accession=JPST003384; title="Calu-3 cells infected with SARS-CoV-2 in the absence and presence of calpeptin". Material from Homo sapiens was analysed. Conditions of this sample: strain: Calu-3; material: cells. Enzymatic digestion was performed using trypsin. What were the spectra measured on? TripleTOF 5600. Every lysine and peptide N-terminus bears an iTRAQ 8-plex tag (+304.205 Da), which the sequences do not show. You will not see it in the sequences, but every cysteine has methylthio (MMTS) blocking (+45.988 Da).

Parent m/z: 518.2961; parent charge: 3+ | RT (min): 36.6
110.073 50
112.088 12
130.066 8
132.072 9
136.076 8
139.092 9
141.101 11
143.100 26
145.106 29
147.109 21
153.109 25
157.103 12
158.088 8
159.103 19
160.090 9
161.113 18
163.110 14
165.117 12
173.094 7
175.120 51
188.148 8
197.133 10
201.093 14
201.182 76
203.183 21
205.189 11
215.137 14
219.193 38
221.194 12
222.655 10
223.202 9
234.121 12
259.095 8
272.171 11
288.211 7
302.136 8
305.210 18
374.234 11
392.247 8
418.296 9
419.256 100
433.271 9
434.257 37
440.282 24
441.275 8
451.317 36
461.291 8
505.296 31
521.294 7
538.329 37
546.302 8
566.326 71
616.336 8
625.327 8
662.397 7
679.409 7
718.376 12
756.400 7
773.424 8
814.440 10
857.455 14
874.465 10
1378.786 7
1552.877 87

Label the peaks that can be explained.
immonium R-NH3 112.088
y1 175.120
y3++ 222.655
internal TAE 302.136
b1 419.256
a2 538.329
b2 566.326
b3 679.409
y6-NH3 756.400
y6 773.424
y7-NH3 857.455
y7 874.465
b9 1378.786
precursor 1552.877

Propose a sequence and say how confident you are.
{"NFITAEELRR": "almost certain, 99%"}

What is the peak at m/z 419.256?
The ion observed at m/z 419.256 is b1. It represents the first residue (N), charge 1+.

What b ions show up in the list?
b1, b2, b3 and b9.